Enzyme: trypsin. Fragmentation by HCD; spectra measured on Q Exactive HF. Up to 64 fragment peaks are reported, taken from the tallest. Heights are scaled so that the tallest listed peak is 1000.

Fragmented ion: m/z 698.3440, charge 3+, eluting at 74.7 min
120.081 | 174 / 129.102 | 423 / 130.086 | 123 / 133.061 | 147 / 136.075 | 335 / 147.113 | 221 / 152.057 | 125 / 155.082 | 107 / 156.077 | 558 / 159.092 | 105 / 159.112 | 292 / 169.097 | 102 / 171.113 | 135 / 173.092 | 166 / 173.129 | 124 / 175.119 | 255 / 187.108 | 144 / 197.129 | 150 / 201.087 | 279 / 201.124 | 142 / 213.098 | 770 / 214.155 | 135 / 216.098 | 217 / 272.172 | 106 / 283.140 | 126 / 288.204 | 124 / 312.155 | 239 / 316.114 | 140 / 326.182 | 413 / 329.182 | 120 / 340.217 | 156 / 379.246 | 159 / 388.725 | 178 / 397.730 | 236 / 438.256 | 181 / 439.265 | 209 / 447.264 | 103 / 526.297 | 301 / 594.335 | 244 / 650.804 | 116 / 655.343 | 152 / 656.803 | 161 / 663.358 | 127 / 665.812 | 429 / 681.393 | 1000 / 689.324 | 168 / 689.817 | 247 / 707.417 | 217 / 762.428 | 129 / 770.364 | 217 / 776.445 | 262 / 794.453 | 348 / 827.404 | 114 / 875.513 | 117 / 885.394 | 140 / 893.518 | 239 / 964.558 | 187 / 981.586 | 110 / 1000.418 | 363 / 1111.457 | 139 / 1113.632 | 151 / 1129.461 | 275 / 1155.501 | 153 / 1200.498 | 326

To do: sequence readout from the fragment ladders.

Precursor m/z 698.3440, charge 3+, neutral mass 2092.010 Da.

y ions, from the C-terminus, starting at water plus a proton (19.018):
y1 156.077: +137.059 = H
y2 213.098: +57.021 = G
y3 326.182: +113.084 = L/I
y4 439.265: +113.083 = L/I
y5 526.297: +87.032 = S
y6 655.343: +129.046 = E
y7 770.364: +115.021 = D
y8 885.394: +115.030 = D
y9 1000.418: +115.024 = D
y10 1129.461: +129.043 = E
y11 1200.498: +71.037 = A
From the final y ion to the whole peptide (MH+): 892.52 = an unread stretch

The b series goes from the N-terminus, and its starting value is a proton (1.007):
b ion 379.246: +378.239 = an unread stretch
b ion 594.335: +215.089 = perhaps N + T, or Q + S (order unknown)
b ion 707.417: +113.082 = L/I
b ion 794.453: +87.036 = S
b ion 893.518: +99.065 = V
b ion 964.558: +71.040 = A

So far the sequence reads <378.239><215.089>LSVAEDDDESLLGH, with masses in place of the unread parts. Mass does not tell L from I, so L stands for either.

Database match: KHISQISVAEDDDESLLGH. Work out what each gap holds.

KHI accounts for the 378.239 gap (calc. 378.238).
SQ accounts for the 215.089 gap (calc. 215.091).
Peptide mass: 2092.007 Da (calculated).

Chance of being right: 0.99
Peak labels: 156.077 = y1 | 159.112 = int SV-28 | 169.097 = int SV-18 | 171.113 = int VA | 173.092 = int AE-28 | 173.129 = int IS-28 | 187.108 = int SV | 201.087 = int AE | 201.124 = int IS | 213.098 = y2 | 216.098 = int SQ | 316.114 = int AED | 326.182 = y3 | 329.182 = int ISQ | 379.246 = b3 | 388.725 = b7-18^2 | 397.730 = b7^2 | 438.256 = b8-18^2 | 439.265 = y4 | 447.264 = b8^2 | 526.297 = y5 | 594.335 = b5 | 655.343 = y6 | 707.417 = b6 | 770.364 = y7 | 776.445 = b7-18 | 794.453 = b7 | 875.513 = b8-18 | 885.394 = y8 | 893.518 = b8 | 964.558 = b9 | 1000.418 = y9 | 1111.457 = y10-18 | 1129.461 = y10 | 1200.498 = y11